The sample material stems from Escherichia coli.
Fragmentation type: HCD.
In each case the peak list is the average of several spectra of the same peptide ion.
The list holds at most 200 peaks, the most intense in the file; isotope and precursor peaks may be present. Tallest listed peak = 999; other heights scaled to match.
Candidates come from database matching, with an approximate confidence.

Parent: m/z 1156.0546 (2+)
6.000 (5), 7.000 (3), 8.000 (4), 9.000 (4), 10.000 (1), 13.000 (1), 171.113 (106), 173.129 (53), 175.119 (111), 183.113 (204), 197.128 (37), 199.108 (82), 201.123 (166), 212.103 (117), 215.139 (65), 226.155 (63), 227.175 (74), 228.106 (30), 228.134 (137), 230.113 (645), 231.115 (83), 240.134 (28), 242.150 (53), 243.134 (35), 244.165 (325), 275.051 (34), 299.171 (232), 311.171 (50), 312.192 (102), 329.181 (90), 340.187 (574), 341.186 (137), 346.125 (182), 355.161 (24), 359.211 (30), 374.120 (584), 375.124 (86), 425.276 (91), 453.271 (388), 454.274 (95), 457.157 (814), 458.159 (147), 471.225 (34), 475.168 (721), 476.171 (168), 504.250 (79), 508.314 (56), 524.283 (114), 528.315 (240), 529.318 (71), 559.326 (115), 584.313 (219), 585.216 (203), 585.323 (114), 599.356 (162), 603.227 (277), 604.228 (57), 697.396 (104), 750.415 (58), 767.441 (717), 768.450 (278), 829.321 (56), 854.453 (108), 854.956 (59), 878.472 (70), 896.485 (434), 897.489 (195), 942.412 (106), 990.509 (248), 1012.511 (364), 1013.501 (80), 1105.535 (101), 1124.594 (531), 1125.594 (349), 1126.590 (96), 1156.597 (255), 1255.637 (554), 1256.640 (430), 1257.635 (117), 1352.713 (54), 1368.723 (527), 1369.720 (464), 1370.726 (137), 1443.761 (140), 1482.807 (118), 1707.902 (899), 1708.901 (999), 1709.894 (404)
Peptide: C(pyrocam)MVTQ(deam)PEILMLDEPAAGLNPK (prob. 99%)
Modified residues: cyclised carbamidomethylation on C1 and deamidation on Q5; Species: Escherichia coli; Residues whose order the peaks leave open: C1-M2, P6-I8, L11-D12, P14-A15, G17-N19, P20-K21
Annotation: y2 = 244.165; y5 = 528.315; y6 = 599.356; y8 = 767.441; y9 = 896.485; y11 = 1124.594; y12 = 1255.637; y13 = 1368.723; y16 = 1707.902; y16^2+ = 854.453; b2 = 275.051; b3 = 374.120; b4 = 475.168; y2-H2O = 226.155; y8-NH3 = 750.415; y9-H2O = 878.472; b4-H2O = 457.157; a3 = 346.125; int GL = 171.113; int VT-CO = 173.129; int VT-H2O = 183.113; int VT = 201.123; int NP = 212.103; int EI-CO = 215.139; int IL = 227.175; int LN = 228.134; int MV = 231.115; int PAA = 240.134; int AGL = 242.150; int EI = 243.134; int PEI = 340.187; int PEIL = 453.271; int PAAGLN = 524.283; int PEILM = 584.313; int PEILML = 697.396; int PEI M+1 = 341.186; b3 M+1 = 375.124; int PEIL M+1 = 454.274; b4-H2O M+1 = 458.159; b4 M+1 = 476.171; y5 M+1 = 529.318; int PEILM M+1 = 585.323; y8 M+1 = 768.450; y16^2+ M+1 = 854.956; y9 M+1 = 897.489; y11 M+1 = 1125.594; y11 M+2 = 1126.590; y12 M+1 = 1256.640; y12 M+2 = 1257.635; y13 M+1 = 1369.720; y13 M+2 = 1370.726; y16 M+1 = 1708.901; y16 M+2 = 1709.894